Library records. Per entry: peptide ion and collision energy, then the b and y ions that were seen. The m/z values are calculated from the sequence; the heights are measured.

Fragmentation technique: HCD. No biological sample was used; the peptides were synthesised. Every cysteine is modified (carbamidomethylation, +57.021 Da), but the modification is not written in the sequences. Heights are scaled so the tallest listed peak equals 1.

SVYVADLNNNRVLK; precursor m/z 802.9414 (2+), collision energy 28
147.113,0.180 [y1]
187.108,0.310 [b2]
260.197,0.140 [y2]
350.171,1.000 [b3]
359.265,0.040 [y3]
485.793,0.070 [y8^2+]
515.366,0.040 [y4]
520.277,0.080 [b5]
543.307,0.040 [y9^2+]
578.825,0.190 [y10^2+]
623.812,0.070 [b11^2+]
628.359,0.290 [y11^2+]
629.409,0.060 [y5]
635.304,0.090 [b6]
673.347,0.030 [b12^2+]
709.891,0.810 [y12^2+]
743.452,0.100 [y6]
748.388,0.020 [b7]
759.425,0.040 [y13^2+]
857.495,0.290 [y7]
970.579,0.320 [y8]
1085.606,0.400 [y9]
1156.643,0.710 [y10]
1246.617,0.040 [b11]
1255.712,0.230 [y11]
1345.686,0.070 [b12]
1418.775,0.120 [y12]
1458.770,0.090 [b13]

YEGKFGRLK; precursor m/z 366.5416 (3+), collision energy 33
147.113,0.100 [y1]
260.197,0.040 [y2]
293.113,0.020 [b2]
310.698,0.050 [y5^2+]
374.745,0.050 [y6^2+]
403.256,0.120 [y7^2+]
416.298,0.030 [y3]
467.777,0.050 [y8^2+]
473.319,0.510 [y4]
620.388,1.000 [y5]
748.483,0.030 [y6]
805.504,0.030 [y7]

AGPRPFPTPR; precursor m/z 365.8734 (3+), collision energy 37
129.066,0.360 [b2]
136.589,0.010 [y2^2+]
175.119,0.890 [y1]
191.614,0.100 [b4^2+]
226.119,0.070 [b3]
240.140,0.190 [b5^2+]
272.172,0.950 [y2]
373.219,0.310 [y3]
382.220,0.480 [b4]
435.751,0.040 [y7^2+]
470.272,1.000 [y4]
479.272,0.050 [b5]
484.277,0.190 [y8^2+]
512.788,0.230 [y9^2+]
617.341,0.080 [y5]
626.341,0.320 [b6]
714.393,0.490 [y6]

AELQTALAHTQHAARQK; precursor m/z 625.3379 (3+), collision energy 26
147.113,0.050 [y1]
201.087,0.375 [b2]
314.171,0.125 [b3]
442.230,0.050 [b4]
538.789,0.075 [y9^2+]
543.277,0.050 [b5]
574.308,0.125 [y10^2+]
614.314,0.050 [b6]
630.850,0.225 [y11^2+]
666.368,0.375 [y12^2+]
716.892,1.000 [y13^2+]
780.921,0.600 [y14^2+]
837.463,0.525 [y15^2+]
838.464,0.175 [y7]

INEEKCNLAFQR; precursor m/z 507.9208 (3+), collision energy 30
175.119,0.190 [y1]
228.134,0.200 [b2]
303.178,0.140 [y2]
357.177,0.040 [b3]
444.698,0.040 [b7^2+]
450.246,0.640 [y3]
501.240,0.020 [b8^2+]
518.771,0.210 [y8^2+]
521.283,1.000 [y4]
583.293,0.160 [y9^2+]
610.292,0.020 [b10^2+]
634.367,0.160 [y5]
647.814,0.220 [y10^2+]
704.836,0.860 [y11^2+]
748.410,0.200 [y6]
888.388,0.140 [b7]
908.441,0.460 [y7]
1036.536,0.080 [y8]
1165.578,0.080 [y9]